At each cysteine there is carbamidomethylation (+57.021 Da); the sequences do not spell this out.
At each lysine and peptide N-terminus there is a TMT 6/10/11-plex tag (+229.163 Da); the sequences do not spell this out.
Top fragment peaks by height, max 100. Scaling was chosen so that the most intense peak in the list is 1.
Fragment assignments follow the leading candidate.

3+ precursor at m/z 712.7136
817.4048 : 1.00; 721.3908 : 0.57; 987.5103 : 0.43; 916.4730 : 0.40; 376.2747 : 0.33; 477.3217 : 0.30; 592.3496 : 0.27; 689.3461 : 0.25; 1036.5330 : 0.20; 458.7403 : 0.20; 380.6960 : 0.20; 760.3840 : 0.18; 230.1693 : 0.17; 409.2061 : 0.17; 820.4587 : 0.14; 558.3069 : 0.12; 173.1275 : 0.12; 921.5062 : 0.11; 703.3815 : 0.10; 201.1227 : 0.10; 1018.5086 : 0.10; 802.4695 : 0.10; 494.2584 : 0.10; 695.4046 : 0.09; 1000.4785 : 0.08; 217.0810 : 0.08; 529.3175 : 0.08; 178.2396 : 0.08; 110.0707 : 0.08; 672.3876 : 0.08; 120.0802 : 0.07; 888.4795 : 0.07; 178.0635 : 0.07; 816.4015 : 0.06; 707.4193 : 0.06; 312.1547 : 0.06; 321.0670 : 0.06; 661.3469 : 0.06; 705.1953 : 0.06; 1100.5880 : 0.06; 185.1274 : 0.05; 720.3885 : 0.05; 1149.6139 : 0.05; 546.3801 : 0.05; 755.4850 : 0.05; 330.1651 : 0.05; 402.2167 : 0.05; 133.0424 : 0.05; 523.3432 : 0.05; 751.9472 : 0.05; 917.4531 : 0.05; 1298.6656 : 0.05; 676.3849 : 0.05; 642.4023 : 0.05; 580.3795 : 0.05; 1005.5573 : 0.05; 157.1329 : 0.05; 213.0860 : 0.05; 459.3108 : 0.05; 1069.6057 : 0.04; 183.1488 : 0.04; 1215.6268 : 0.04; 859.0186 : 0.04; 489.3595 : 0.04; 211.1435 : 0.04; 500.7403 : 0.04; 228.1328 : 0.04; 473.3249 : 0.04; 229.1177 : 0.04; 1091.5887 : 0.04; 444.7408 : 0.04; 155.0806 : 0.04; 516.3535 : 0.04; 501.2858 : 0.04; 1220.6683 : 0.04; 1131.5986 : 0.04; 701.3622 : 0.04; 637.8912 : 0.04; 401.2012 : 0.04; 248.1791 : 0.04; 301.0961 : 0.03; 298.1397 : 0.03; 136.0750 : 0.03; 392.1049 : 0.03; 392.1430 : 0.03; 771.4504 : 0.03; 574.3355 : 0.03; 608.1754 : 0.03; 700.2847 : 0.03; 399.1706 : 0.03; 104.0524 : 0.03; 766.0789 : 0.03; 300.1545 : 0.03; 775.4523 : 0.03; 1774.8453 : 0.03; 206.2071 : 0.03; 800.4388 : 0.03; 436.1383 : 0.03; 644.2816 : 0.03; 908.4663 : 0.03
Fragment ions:
* 376.2747 = y(1)
* 477.3217 = y(2)
* 592.3496 = y(3)
* 721.3908 = y(4)
* 820.4587 = y(5)
* 921.5062 = y(6)
* 1036.5330 = y(7)
* 1149.6139 = y(8)
* 402.2167 = b(2)
* 501.2858 = b(3)
* 558.3069 = b(4)
* 689.3461 = b(5)
* 760.3840 = b(6)
* 817.4048 = b(7)
* 916.4730 = b(8)
* 987.5103 = b(9)
* 1100.5880 = b(10)
* 1215.6268 = b(11)
* 459.3108 = y(2)-H2O
* 574.3355 = y(3)-H2O
* 703.3815 = y(4)-H2O
* 1131.5986 = y(8)-H2O
* 1298.6656 = b(12)-H2O
* 888.4795 = a(8)
* 157.1329 = internal AI-CO
* 173.1275 = internal TV-CO
* 185.1274 = internal AI
* 201.1227 = internal TV
* 217.0810 = internal DT
* 228.1328 = internal AGV
* 229.1177 = internal ID
* 300.1545 = internal AID
* 312.1547 = internal IDT-H2O
* 330.1651 = internal IDT
* 401.2012 = internal AIDT
* 104.0524 = immonium M
* 230.1693 = tag ion
Top candidate: GDVGMAGVAIDTVEDTK (confidence 0.99)
Calculated mass: 2135.1186 Da | Precursor mass error: +0.2 ppm | Backbone bonds with an ion: 15 of 16 | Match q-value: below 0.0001 | From protein: Methylmalonyl-CoA mutase, mitochondrial (MMUT, A0ABI7YG47) | Residues: 155-171 | Observed mass: 2135.119 Da
Another precursor seems to contribute: EGLLLYNTENNVGLK [z=3] - y(2) 489.3595, b(3) 529.3175, y(3) 546.3801, b(4) 642.4023, b(5) 755.4850

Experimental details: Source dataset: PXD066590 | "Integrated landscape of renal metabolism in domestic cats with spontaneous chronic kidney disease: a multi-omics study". The sample originates from Felis catus. Experimental condition: material: kidney cortex. Digestion enzyme: trypsin. The measurements were made on Orbitrap Fusion Lumos.